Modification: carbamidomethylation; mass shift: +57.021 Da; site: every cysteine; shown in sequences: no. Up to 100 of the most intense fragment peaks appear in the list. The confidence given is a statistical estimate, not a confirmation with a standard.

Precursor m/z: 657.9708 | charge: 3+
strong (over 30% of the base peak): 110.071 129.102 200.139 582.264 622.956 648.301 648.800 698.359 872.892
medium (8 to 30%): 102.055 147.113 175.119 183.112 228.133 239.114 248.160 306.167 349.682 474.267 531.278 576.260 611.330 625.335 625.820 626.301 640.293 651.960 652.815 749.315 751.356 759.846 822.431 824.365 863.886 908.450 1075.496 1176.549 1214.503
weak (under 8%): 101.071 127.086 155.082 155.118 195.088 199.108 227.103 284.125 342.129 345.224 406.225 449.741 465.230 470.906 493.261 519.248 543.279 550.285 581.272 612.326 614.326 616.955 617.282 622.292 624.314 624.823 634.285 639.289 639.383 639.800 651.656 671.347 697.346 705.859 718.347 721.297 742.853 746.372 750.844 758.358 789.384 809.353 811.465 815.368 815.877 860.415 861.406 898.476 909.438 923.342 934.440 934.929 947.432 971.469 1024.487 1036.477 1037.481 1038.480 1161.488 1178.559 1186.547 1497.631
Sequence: NLPEGNEGHSDYKPADTK
How sure: confident
Other possibilities: n/a
Modified residues: none
Theoretical neutral mass: 1970.8970 Da
Precursor error: -3.3 ppm
Share of listed intensity explained: 40%
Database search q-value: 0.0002
Annotation: {"102.06": "Imm-E", "110.07": "Imm-H", "129.10": "y1-H2O", "147.11": "y1", "200.14": "a2", "228.13": "b2", "248.16": "y2", "284.13": "internal PEG", "531.28": "y5", "581.27": "y10(2+)", "582.26": "y16(3+)", "651.96": "prec-H2O(3+)", "750.84": "y14-H2O(2+)", "759.85": "y14(2+)", "815.37": "y15-H2O(2+)", "822.43": "y7", "824.37": "y15(2+)", "863.89": "y16-H2O(2+)", "872.89": "y16(2+)", "1024.49": "y9"}

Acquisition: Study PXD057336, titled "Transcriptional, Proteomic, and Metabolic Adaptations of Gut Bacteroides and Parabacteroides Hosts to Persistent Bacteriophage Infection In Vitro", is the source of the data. The protease here was trypsin. The fragmentation method was HCD, and the measurements were made on Orbitrap Exploris 480.